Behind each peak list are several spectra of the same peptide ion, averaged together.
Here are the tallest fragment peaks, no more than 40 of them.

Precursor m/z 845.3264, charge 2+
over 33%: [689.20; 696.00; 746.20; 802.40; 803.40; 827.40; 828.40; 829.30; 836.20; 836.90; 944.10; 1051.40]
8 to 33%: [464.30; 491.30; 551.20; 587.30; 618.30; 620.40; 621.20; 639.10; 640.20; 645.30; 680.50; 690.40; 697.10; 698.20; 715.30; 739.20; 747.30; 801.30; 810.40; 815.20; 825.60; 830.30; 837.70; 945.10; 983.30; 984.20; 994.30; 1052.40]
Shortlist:
1. C(pyrocam)AC(cam)TYGFTGPQC(cam)ER (confidence 90%)
Modifications: cyclised carbamidomethylation on C1, carbamidomethylation on C3 and carbamidomethylation on C12; Monoisotopic mass: 1688.6381 Da; Intensity explained: 44%
Interpreted peaks: b5 at 639.10; b5 M+1 at 640.20; y5 at 689.20; b6 at 696.00; b6 M+1 at 697.10; y6 at 746.20; y6 M+1 at 747.30; a7 at 815.20; precursor-H2O++ at 836.20; b8 at 944.10; b8 M+1 at 945.10; b9-H2O at 983.30; b9-H2O M+1 at 984.20; y8 at 994.30; y9 at 1051.40; y9 M+1 at 1052.40

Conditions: Sample organism: Rattus norvegicus. Fragmented using CID. Fragments were measured at unit resolution, so match them within 0.5 m/z.